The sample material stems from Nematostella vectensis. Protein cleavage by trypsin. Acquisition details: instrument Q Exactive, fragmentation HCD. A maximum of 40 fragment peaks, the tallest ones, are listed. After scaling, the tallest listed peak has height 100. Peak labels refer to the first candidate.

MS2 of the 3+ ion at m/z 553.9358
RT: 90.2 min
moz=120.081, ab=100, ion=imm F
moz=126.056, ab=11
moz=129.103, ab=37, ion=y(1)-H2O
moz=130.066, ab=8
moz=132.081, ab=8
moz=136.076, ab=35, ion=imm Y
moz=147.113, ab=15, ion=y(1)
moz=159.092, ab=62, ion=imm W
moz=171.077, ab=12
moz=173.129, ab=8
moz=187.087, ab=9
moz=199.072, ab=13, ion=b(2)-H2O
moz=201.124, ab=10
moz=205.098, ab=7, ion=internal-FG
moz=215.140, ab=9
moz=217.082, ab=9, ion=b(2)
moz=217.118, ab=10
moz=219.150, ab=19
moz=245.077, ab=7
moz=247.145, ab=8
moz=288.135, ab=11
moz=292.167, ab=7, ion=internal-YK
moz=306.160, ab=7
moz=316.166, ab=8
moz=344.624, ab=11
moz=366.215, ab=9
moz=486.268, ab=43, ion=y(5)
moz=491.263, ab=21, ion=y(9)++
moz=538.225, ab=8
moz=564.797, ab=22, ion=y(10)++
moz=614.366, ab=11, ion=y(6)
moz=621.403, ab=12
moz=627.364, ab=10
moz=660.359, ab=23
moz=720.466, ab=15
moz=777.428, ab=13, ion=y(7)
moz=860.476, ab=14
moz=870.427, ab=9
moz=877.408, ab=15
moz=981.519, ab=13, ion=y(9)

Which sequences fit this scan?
{"ESEWFGFYKPGQGK": "99%"}

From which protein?
Palmitoyl-protein thioesterase 1 (NEMVEDRAFT_v1g187212, A7S9F2), residues 200 to 213.

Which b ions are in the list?
b2.

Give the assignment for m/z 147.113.
For m/z 147.113, the assignment is y(1): the last residue (K), charge 1+.